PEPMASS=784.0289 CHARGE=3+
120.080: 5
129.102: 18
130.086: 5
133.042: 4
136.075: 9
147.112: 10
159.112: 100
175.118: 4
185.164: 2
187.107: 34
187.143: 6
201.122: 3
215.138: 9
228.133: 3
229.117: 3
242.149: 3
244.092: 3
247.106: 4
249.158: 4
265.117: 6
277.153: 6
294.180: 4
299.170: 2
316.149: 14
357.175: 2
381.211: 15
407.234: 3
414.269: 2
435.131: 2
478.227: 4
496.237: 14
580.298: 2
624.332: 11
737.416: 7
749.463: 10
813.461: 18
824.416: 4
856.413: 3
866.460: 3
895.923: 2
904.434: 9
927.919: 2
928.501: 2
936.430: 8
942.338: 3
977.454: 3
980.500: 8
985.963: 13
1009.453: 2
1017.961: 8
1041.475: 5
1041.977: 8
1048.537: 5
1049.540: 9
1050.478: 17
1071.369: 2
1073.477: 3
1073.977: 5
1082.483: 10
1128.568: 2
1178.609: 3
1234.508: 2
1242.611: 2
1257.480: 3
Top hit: SVEYC(cam)AM(ox)RDEINELKDSFK
Estimated probability: 0.99
Calculated monoisotopic mass: 2349.0617 Da; Share of listed intensity explained: 75%; Bonds covered: 13 of 18; From protein: Coiled-coil domain-containing protein 141 (CCDC141, Q6ZP82); Residues: 896-914; Species: Homo sapiens; Residues whose order the peaks leave open: S1-V2, A6-E10
Peak labels:
147.112	y(1)
294.180	y(2)
381.211	y(3)
496.237	y(4)
624.332	y(5)
737.416	y(6)
866.460	y(7)
980.500	y(8)
856.413	y(14) 2+
936.430	y(15) 2+
1017.961	y(16) 2+
1082.483	y(17) 2+
187.107	b(2)
316.149	b(3)
1257.480	b(10)
927.919	b(15) 2+
129.102	y(1)-H2O
130.086	y(1)-NH3
277.153	y(2)-NH3
478.227	y(4)-H2O
824.416	y(14)-CH4SO 2+
904.434	y(15)-CH4SO 2+
985.963	y(16)-CH4SO 2+
1009.453	y(16)-NH3 2+
1050.478	y(17)-CH4SO 2+
1073.477	y(17)-H2O 2+
1073.977	y(17)-NH3 2+
159.112	a(2)
201.122	internal VE-CO
228.133	internal IN
229.117	internal VE
244.092	internal NE
357.175	internal EIN
120.080	immonium F
133.042	immonium C(cam)
136.075	immonium Y

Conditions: The sample derives from Homo sapiens. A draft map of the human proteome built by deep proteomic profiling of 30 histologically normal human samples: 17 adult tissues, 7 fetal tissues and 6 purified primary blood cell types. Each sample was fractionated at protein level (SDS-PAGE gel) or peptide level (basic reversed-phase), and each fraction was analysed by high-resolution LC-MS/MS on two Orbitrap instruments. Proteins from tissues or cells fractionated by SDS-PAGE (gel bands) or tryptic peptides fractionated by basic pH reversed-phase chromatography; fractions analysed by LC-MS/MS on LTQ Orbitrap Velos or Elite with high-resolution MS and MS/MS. The sample: clinical group: histologically normal; time: fetal; material: heart; extract: basic reversed-phase peptide fractionation; method: basic reversed-phase fractionation, LTQ Orbitrap Elite; fraction: 18. Protein digestion was performed with trypsin. For these spectra the fragmentation method was HCD.